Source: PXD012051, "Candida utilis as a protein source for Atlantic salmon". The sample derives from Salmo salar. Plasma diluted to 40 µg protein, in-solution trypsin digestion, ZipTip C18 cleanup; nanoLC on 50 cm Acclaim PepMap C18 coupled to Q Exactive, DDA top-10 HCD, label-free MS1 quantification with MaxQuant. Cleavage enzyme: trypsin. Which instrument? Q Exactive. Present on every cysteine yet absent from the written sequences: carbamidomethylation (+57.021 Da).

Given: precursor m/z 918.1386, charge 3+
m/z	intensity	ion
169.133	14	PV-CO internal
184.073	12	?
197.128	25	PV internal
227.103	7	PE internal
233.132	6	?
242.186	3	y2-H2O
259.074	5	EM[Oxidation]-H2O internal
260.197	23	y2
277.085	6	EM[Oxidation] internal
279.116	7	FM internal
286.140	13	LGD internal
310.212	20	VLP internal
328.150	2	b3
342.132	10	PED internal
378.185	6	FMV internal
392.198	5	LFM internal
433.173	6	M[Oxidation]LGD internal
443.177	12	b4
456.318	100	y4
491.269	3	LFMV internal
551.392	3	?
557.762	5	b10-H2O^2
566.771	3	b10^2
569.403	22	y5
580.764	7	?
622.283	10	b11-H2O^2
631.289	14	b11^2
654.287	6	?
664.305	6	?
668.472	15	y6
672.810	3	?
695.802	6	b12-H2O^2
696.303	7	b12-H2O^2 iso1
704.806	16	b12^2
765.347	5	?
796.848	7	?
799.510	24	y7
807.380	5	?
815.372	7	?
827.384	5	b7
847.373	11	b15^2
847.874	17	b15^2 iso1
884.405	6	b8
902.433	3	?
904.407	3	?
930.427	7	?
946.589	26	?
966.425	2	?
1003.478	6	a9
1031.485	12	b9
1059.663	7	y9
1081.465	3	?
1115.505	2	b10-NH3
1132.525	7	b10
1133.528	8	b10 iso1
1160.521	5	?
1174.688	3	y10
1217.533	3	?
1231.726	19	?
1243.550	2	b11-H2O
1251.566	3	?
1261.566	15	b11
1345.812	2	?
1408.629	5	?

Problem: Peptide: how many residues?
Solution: Length: 24 residues.

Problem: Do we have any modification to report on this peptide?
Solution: Yes. On the peptide: oxidation on M12.

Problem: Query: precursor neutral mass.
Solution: 2751.394 Da, from (m/z − 1.00728) × 3.

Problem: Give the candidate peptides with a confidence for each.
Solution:
* TPEDIRDGFTEM[Oxidation]LGDLFMVLPVIK | secure, 99%

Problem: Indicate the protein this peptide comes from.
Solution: Carboxylic ester hydrolase (ces3, A0A1S3KM69), residues 406 to 429; it is shared, with other genes numbering 1.

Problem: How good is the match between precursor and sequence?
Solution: Against the calculated m/z of 918.1361, the error is +2.8 ppm.

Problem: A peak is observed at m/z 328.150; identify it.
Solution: Peak m/z 328.150 -> b3: the first 3 residues (TPE), charge 1+.